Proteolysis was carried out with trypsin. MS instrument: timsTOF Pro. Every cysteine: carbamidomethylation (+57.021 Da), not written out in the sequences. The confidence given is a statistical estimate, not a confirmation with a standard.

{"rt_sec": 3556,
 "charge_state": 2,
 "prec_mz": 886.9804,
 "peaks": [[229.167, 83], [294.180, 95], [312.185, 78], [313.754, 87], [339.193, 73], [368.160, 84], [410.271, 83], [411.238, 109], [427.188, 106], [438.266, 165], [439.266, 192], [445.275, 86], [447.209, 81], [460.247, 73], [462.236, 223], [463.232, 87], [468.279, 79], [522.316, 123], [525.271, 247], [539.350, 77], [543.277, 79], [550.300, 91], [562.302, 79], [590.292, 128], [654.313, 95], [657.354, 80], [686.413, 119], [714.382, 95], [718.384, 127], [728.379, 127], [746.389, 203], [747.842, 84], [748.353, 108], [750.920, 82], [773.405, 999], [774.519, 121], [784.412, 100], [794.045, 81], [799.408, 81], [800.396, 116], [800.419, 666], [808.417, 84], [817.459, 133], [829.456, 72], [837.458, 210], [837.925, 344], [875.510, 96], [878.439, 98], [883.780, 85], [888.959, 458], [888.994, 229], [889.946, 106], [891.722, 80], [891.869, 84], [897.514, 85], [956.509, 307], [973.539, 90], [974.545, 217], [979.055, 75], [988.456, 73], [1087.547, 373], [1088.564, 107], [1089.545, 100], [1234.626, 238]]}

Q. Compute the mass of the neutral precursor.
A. In daltons, 1771.946, from (m/z − 1.00728) × 2.

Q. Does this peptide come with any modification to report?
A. The answer is no.

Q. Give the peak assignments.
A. y3 (462.236), y6 (800.419), y8 (956.509), y9 (1087.547), y10 (1234.626), y13++ (773.405), y14++ (837.458), b5 (539.350), b6 (686.413), b7 (817.459), b9 (973.539), b5-NH3 (522.316), int VPQI (438.266), int PTIFM (590.292)

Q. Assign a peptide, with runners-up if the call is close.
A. {"VKPTIFMGVPQIWEK": "99%"}